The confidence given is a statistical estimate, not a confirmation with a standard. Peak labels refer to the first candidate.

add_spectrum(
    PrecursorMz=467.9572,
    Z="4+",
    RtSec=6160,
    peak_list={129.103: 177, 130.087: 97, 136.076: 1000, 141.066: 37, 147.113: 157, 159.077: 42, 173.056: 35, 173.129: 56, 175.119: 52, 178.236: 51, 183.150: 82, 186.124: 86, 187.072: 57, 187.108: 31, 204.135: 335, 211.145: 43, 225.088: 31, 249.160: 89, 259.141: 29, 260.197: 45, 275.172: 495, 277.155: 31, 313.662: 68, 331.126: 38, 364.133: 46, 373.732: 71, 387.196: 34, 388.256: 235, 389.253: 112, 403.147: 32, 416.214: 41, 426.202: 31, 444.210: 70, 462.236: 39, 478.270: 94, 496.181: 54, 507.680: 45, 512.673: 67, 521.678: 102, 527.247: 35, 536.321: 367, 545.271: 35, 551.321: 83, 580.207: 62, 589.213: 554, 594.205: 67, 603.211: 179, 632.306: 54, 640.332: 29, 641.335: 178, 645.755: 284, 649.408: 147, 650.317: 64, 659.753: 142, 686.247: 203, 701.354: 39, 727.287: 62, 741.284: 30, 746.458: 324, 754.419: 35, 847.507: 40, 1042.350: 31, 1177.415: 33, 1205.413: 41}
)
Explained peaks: imm(Y) = 136.076, y3+ = 275.172, y2+ = 204.135, y4+ = 388.256, y1-H2O+ = 129.103, y1+ = 147.113, y1-NH3+ = 130.087, y2-H2O+ = 186.124, y5+ = 551.321, b2+ = 187.072, a2+ = 159.077, b12+ = 1205.413, a12+ = 1177.415, b11+ = 1042.350, y2-NH3+ = 187.108
Proposed peptide: GEADAMSLDGGYLYIAGK plus a calcium ion in place of two protons (+37.947 Da), site not determined
Confidence: weak, 40%
Neutral mass: 1867.800 Da

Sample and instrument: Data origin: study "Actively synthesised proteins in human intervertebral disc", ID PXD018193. The sample derives from Homo sapiens. Sample details: material: nucleus pulposus; clinical group: adolescent idiopathic scoliosis (young, non-degenerated); treatment: ex vivo explant culture with heavy arginine and lysine in hypoxia (1% oxygen); time: 7 days; medium: arginine- and lysine-free alpha-MEM with 10% dialysed FBS, Arg6 and Lys4. Enzyme: trypsin. Peptides were fragmented with HCD and the spectra were recorded on Orbitrap Fusion Lumos.